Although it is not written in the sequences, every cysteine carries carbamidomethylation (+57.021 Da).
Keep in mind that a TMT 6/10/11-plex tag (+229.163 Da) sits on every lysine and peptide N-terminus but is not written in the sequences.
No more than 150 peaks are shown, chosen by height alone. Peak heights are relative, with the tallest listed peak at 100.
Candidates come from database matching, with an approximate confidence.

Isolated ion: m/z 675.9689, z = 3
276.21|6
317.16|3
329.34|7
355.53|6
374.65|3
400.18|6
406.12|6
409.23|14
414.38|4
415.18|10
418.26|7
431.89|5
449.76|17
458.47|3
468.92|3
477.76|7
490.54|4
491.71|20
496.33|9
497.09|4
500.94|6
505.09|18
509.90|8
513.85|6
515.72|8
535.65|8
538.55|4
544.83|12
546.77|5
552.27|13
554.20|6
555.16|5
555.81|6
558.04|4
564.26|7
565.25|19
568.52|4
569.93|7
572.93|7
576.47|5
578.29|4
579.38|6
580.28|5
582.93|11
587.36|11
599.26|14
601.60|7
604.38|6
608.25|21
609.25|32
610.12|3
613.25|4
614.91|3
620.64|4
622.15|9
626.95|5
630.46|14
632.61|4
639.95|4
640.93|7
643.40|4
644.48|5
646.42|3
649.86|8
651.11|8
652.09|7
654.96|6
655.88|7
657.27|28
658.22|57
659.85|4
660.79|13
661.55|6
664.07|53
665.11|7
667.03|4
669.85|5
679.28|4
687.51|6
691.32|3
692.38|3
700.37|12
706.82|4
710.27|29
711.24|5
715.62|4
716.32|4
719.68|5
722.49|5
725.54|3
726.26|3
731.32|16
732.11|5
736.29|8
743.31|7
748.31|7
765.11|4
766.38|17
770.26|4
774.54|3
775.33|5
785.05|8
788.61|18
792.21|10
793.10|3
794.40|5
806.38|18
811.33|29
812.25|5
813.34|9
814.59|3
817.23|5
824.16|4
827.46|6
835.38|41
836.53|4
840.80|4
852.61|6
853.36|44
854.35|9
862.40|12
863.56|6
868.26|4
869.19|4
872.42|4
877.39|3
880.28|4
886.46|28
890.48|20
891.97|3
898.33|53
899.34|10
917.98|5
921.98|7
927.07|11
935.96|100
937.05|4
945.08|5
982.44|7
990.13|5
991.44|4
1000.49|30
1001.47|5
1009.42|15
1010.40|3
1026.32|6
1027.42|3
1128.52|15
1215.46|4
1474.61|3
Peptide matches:
1. YGDGGSSFQSTTGHCVH (confident, 99%)
Modified residues: only the fixed ones
Theoretical neutral mass: 2024.8849 Da
Precursor mass error: -0.0 ppm
Explained intensity: 48%
Backbone bonds with an ion: 14 of 16
Protein: Heterogeneous nuclear ribonucleoprotein H2 (HNRNPH2, P55795)
Taxon: Homo sapiens
Precursor neutral mass: 2024.885 Da
Peptide ends: one end was not made by the enzyme
Fragment annotation:
- y3, 415.18
- y8²⁺, 449.76
- b8-H2O²⁺, 491.71
- y4, 552.27
- b3, 565.25
- y10²⁺, 587.36
- b10-H2O²⁺, 599.26
- b10²⁺, 608.25
- y5, 609.25
- y5 iso1, 610.12
- b11-H2O²⁺, 649.86
- b5, 679.28
- b12-H2O²⁺, 700.37
- y6, 710.27
- y6 iso1, 711.24
- y14²⁺, 731.32
- b6-H2O, 748.31
- b6, 766.38
- y15²⁺, 788.61
- b14²⁺, 806.38
- y7, 811.33
- y7 iso1, 812.25
- b7-H2O, 835.38
- b7-H2O iso1, 836.53
- b7, 853.36
- b7 iso1, 854.35
- b15²⁺, 886.46
- y8, 898.33
- y8 iso1, 899.34
- b16-H2O²⁺, 927.07
- b16²⁺, 935.96
- b8, 1000.49
- b8 iso1, 1001.47
- y9-NH3, 1009.42
- y9-NH3 iso1, 1010.40
- y9, 1026.32
- y9 iso1, 1027.42
- b9, 1128.52
- b10, 1215.46
- b13, 1474.61

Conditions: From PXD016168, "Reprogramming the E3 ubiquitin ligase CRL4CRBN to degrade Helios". Organism: Homo sapiens. Sample conditions: run type: fraction series; strain: Jurkat; material: cells; health: T-cell acute lymphoblastic leukemia cell line; time: 4 hours; tmt channels: vehicle (DMSO) x3, ALV1 1 µM, ALV2 1 µM; fraction: 3. Digestion protease: trypsin. Precursors were fragmented using CID; instrument: Orbitrap Fusion Lumos. Low-resolution MS/MS; allow 0.5 m/z on fragment masses.